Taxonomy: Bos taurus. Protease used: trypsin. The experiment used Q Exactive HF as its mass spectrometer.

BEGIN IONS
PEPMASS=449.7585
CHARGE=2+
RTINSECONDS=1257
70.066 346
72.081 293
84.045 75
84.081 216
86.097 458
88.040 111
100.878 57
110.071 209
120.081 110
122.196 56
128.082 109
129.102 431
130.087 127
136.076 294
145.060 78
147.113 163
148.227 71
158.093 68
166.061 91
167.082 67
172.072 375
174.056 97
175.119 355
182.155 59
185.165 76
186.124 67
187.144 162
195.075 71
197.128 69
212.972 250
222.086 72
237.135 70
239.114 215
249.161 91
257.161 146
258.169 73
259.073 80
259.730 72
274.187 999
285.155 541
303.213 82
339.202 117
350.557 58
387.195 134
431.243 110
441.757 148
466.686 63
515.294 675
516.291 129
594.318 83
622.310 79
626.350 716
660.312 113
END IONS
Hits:
#1 GNLVPDRK	strong, 95%
Mods: none
Explained intensity: 40%
Bonds covered: 5 of 7
Species: Bos taurus
Measured neutral mass: 897.502 Da
Stretches of unproven order: G1-N2, P5-D6
Peaks accounted for: 70.07 P immonium, 72.08 V immonium, 84.08 K-NH3 immonium, 86.10 L/I immonium, 88.04 D immonium, 129.10 y1-H2O, 130.09 y1-NH3, 147.11 y1, 172.07 b2, 257.16 a3, 285.16 b3, 303.21 y2, 515.29 y4